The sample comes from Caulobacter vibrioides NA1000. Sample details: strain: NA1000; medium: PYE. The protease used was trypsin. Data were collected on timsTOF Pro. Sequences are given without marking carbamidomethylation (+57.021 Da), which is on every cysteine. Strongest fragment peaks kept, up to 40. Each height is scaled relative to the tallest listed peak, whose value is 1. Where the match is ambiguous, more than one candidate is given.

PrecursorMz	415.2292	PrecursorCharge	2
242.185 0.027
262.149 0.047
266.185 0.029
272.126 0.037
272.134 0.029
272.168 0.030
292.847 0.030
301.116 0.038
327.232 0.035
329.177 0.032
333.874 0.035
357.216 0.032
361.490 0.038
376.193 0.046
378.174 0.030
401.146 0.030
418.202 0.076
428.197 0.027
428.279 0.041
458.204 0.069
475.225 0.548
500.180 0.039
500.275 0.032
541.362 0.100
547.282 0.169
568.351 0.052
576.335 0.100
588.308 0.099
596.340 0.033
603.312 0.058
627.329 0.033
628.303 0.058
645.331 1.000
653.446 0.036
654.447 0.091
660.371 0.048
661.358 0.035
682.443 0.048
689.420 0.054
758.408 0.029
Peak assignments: [(645.331, "y7"), (475.225, "y5"), (588.308, "y6"), (418.202, "y4"), (628.303, "y7-NH3"), (301.116, "int(GQ(+0.98)GG)"), (272.134, "y3-NH3"), (758.408, "y8")]
Suggested sequence: ALGLGQ(+0.98)GGR (very likely)
Theoretical neutral mass: 828.4454 Da; Matched intensity: 55%; Bonds covered: 5 of 8; From protein: ROS/MUCR transcriptional regulator MucR1 (mucR1, A0A0H3C569); Organism: Caulobacter vibrioides